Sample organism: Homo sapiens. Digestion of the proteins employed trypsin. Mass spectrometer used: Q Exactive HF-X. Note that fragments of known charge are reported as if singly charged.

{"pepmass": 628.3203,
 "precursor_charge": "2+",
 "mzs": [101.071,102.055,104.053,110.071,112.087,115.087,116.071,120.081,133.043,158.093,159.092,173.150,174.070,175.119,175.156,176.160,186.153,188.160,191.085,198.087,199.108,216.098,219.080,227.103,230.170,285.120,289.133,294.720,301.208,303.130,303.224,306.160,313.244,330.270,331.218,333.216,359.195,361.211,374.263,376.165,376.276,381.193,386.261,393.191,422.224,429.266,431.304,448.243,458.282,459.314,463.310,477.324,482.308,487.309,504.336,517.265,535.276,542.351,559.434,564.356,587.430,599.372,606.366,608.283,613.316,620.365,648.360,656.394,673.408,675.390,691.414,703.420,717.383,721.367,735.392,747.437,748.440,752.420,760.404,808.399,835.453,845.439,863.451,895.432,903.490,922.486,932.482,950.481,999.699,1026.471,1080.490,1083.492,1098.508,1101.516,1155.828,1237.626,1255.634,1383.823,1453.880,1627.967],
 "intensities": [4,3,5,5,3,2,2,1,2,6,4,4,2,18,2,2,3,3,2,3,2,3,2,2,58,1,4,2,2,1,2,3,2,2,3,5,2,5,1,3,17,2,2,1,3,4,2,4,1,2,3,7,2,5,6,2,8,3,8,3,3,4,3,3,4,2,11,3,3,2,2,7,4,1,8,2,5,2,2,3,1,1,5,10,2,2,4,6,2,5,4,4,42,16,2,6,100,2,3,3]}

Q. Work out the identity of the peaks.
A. y1+ +R (175.119), y2+ +M (306.160), y3+ +S (393.191), y5+ +SQ (608.283), y6+ +L (721.367), y7+ +S (808.399), y8+ +S (895.432), b1+ +(tmt)-M (361.211), b2+ +S (448.243), b3+ +S (535.276), b4+ +L (648.360), b5+ +S (735.392), b6+ +Q (863.451), b7+ +S (950.481), y1-NH3+ (158.093), y2-NH3+ (289.133), y3-NH3+ (376.165), b3-H2O+ (517.265), b5-H2O+ (717.383), b6-H2O+ (845.439), a1+ (333.216), a4+ (620.365), a6+ (835.453), a7+ (922.486), p+ (1255.634), int(SQS-H2O) (285.120), int(SQS) (303.130), Imm-Q (101.071), Imm-M (104.053), Imm-R-NH3 (112.087), whole tag (230.170)

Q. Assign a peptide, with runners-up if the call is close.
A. (tmt)-MSSLSQSMR
Reliability: high

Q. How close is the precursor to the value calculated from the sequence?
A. The calculated value is m/z 628.3204, and the resulting error is -0.2 ppm.

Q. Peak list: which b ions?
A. b1, b2, b3, b4, b5, b6 and b7.

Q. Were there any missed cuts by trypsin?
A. Zero.

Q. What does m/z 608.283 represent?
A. The signal at m/z 608.283 is annotated y5+: the last 5 residues (SQSMR), charge 1+.